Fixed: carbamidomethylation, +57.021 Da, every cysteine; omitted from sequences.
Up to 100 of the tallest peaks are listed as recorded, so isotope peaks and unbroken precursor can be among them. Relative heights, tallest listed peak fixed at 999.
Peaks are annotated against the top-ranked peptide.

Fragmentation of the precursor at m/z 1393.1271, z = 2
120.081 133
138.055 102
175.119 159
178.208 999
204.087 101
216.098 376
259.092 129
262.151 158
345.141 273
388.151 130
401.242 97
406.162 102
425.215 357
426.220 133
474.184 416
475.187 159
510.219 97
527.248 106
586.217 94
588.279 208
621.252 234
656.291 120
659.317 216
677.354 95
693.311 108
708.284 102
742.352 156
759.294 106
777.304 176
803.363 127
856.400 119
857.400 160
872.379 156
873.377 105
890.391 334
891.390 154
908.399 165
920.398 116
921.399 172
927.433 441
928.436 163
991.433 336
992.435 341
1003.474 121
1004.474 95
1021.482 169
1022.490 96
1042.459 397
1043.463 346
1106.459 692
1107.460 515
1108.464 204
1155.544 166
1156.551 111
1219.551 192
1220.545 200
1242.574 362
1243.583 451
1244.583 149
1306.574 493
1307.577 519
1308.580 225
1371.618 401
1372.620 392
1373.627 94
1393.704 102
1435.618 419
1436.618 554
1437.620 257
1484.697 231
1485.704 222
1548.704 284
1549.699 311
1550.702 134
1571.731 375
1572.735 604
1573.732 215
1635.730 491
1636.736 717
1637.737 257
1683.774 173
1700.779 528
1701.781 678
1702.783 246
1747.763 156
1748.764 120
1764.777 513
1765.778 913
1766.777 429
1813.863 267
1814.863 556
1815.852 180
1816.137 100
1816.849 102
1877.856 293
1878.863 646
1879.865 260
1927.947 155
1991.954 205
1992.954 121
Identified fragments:
1765.78: y15+i
1636.74: y14+i
1106.46: y9
1701.78: y15-64+i
1878.86: y16+i
1572.74: y14-64+i
1814.86: y16-64+i
1436.62: y12+i
1700.78: y15-64
1307.58: y11+i
1107.46: y9+i
1764.78: y15
1306.57: y11
1635.73: y14
1243.58: y11-64+i
927.43: y8-64
1766.78: y15+2i
1435.62: y12
474.18: b4
1371.62: y12-64
1042.46: y9-64
1372.62: y12-64+i
216.10: b2
1571.73: y14-64
1242.57: y11-64
425.22: y3
1043.46: y9-64+i
992.44: y8+i
991.43: y8
890.39: b8-18
1549.70: b14-17
1877.86: y16
1548.70: y13
345.14: b3
1813.86: y16-64
1879.87: y16+2i
1437.62: y12+2i
1637.74: y14+2i
1702.78: y15-64+2i
621.25: b5
1484.70: y13-64
1308.58: y11+2i
1485.70: y13-64+i
659.32: y5
1573.73: y14-64+2i
588.28: y4
1108.46: y9+2i
1220.55: b11-17
1219.55: y10
1815.85: y16-64+2i
777.30: b7-18
1021.48: b9
1155.54: y10-64
908.40: b8
928.44: y8-64+i
475.19: b4+i
175.12: y1
262.15: y2
1747.76: y15-17
742.35: y6-64
891.39: b8-18+i
1244.58: y11-64+2i
1550.70: b14-17+i
120.08: imm(F)
426.22: y3+i
388.15: EEF-18 internal
1003.47: b9-18
1748.76: y15-17+i
856.40: y7-64
920.40: y7
1156.55: y10-64+i
1816.85: y16-64+3i
708.28: b6
406.16: EEF internal
401.24: SSLI internal
1022.49: b9+i
1004.47: b9-18+i
1373.63: y12-64+2i
Proposed sequence: SQEEFSSLIESLESIDANM(ox)AYYSR (99%)
Elemental formula: C119H181N29O46S | Theoretical neutral mass: 2784.2436 Da | Precursor error: -1.4 ppm | Matched intensity: 86% | Cleavages seen: 20 of 23 | Precursor neutral mass: 2784.240 Da

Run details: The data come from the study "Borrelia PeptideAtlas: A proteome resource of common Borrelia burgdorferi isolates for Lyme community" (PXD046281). The biological material was derived from Borreliella burgdorferi. Sample conditions: run type: fraction series; strain: B31-5A4; extract: total proteome, high pH reversed-phase fractionation; fraction: fraction 3.